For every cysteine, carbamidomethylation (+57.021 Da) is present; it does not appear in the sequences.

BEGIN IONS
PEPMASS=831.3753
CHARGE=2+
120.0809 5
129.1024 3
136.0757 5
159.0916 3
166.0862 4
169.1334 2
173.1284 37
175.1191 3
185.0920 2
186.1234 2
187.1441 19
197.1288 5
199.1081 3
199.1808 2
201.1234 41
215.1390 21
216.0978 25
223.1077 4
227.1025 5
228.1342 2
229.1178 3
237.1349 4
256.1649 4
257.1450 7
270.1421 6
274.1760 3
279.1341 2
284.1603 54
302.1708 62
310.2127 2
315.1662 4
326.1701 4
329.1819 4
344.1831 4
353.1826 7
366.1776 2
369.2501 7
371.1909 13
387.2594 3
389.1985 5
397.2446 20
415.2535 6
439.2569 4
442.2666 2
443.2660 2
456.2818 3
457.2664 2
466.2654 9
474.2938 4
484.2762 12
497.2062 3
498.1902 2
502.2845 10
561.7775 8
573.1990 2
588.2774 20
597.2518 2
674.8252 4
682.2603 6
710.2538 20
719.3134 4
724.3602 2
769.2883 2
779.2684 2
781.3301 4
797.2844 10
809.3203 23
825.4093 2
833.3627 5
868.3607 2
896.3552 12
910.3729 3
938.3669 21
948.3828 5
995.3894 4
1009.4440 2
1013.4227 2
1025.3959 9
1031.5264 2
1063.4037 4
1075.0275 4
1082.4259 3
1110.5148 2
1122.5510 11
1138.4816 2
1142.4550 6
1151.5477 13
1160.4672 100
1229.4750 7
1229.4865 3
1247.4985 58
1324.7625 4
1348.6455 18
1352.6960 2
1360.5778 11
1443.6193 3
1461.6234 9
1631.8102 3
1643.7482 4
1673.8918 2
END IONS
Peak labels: y10 at 1160.4672 | b3 at 302.1708 | y11 at 1247.4985 | b3-H2O at 284.1603 | b2 at 201.1234 | a2 at 173.1284 | int(LT) at 215.1390 | b4-H2O at 397.2446 | int(PDDNMH) at 710.2538 | y5 at 588.2774 | int(LT-CO) at 187.1441 | b5-H2O at 484.2762 | y12 at 1360.5778 | b5 at 502.2845 | y13 at 1461.6234 | y10-H2O at 1142.4550 | b4 at 415.2535 | immonium F at 120.0809 | y7 at 833.3627 | y8 at 948.3828 | int(LT-H2O) at 197.1288 | y1 at 166.0862 | y2 at 223.1077 | int(HV) at 237.1349 | y9 at 1063.4037 | y6 at 719.3134 | a5 at 474.2938 | int(VE) at 229.1178 | y11-H2O at 1229.4865 | y13-H2O at 1443.6193 | a3 at 274.1760 | a4 at 387.2594 | int(PDDNM) at 573.1990 | int(HVE) at 366.1776 | int(SP) at 185.0920
Likeliest peptide: SLTLSPDDNMHVEGF
Posterior probability: 99%
Mods: none
Chemical formula: C71H108N18O26S
Explained intensity: 62%
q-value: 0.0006
Termini: one end was not made by the enzyme
Residues the ladder does not order: S1-L2, H11-E13

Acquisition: The sample analysed here came from Arabidopsis thaliana. Conditions of this sample: strain: Col-0; material: root; treatment: biotin 150 µM, 1 h; extract: streptavidin pull-down of biotinylated proteins. Protease: trypsin. The instrument used was Q Exactive HF. Fragment m/z values are singly charged equivalents where a charge could be assigned, and as recorded otherwise.